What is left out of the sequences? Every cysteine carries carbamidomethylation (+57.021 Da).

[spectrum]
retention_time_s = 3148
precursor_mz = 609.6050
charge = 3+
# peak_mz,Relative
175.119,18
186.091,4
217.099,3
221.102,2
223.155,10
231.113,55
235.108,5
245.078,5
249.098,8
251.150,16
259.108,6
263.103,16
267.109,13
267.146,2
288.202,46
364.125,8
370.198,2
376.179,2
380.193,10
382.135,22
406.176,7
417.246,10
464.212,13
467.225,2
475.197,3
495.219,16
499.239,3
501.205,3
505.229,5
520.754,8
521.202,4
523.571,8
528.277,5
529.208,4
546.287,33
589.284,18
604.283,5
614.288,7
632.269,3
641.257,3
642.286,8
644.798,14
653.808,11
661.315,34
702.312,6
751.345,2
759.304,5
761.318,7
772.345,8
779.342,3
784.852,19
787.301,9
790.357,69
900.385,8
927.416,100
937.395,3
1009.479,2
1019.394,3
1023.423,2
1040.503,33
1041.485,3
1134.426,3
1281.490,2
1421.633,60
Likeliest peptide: [Gln->pyro-Glu]-QFFDEHLHEDEEIR (confidence 0.99)
Modified residues: cyclisation to pyroglutamate on the N-terminus | Chemical formula: C81H111N21O28 | Calculated monoisotopic mass: 1825.7907 Da | Precursor mass error: +1.3 ppm | Intensity explained: 89% | Bonds covered: 12 of 13 | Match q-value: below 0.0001 | Protein match: Acireductone dioxygenase (ADI1, A0A8S8ZF69) | Location: 76-89 | Protein's organism: Sordaria macrospora | Measured neutral mass: 1825.793 Da | Residues the ladder does not order: Q1-F2
Ion assignments:
mz,ion
175.12,y1
223.16,HL-CO internal
231.11,a2
235.11,FD-CO internal
245.08,DE internal
249.10,EH-H2O internal
251.15,HL internal
259.11,b2
263.10,FD internal
267.11,EH internal
288.20,y2
364.13,DEH-H2O internal
380.19,EHL internal
382.14,DEH internal
406.18,b3
417.25,y3
464.21,y7++
495.22,DEHL internal
520.75,y8++
521.20,b4
523.57,y12+++
528.28,y4-H2O
529.21,FDEH internal
546.29,y4
589.28,y9++
641.26,b10++
644.80,y10-H2O++
653.81,y10++
661.32,y5
702.31,y11-H2O++
772.35,y6-H2O
784.85,y12++
787.30,b6
790.36,y6
900.39,b7
927.42,y7
1040.50,y8
1421.63,y11

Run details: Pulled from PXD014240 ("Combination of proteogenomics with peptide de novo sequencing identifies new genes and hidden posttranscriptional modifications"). Organism: Sordaria macrospora. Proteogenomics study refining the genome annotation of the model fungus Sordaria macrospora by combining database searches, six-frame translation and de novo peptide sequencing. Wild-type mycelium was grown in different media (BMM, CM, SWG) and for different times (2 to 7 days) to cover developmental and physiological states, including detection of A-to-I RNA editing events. Conditions of this sample: strain: R19027 (wild type); genotype: wild type; genome: PRJNA391581; material: mycelium; time: 7 days; medium: BMM liquid medium; method: trypsin digestion, pH 8. The proteins were cleaved with trypsin.